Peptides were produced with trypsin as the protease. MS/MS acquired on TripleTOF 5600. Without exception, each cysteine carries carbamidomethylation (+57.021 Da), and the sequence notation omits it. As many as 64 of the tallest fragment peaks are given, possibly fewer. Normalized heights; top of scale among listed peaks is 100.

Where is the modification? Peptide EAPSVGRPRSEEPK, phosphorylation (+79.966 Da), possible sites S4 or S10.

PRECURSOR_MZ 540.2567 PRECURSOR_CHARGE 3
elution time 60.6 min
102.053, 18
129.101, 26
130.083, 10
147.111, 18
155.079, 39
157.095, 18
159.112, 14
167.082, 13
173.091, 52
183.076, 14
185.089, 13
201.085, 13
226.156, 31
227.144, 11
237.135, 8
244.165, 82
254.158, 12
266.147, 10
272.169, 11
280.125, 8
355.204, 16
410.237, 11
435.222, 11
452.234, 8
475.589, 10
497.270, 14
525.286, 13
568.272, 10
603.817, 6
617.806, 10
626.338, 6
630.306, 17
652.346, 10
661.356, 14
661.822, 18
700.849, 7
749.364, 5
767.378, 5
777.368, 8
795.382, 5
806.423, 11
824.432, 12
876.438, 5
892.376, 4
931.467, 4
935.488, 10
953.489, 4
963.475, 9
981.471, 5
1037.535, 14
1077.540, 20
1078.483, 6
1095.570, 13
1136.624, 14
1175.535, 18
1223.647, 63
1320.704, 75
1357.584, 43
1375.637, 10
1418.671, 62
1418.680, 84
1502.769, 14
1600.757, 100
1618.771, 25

The modification sits at S10, so the peptide is EAPSVGRPRS[Phospho]EEPK. Modification at S10 explains y9++ at 568.272, y10++ at 617.806 and y8 at 1078.483; modification at S4 does not.

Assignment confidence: near certain
Annotation: 102.053 = a1; 129.101 = y1-H2O; 147.111 = y1; 157.095 = int(VG); 173.091 = a2; 183.076 = b2-H2O; 201.085 = b2; 226.156 = y2-H2O; 244.165 = y2; 280.125 = b3-H2O; 355.204 = y3-H2O; 568.272 = y9++; 617.806 = y10++; 700.849 = y12-H2O++; 824.432 = y7-H3PO4; 1037.535 = y9-H3PO4; 1078.483 = y8; 1136.624 = y10-H3PO4; 1223.647 = y11-H3PO4; 1320.704 = y12-H3PO4; 1357.584 = b12-H2O; 1418.680 = y12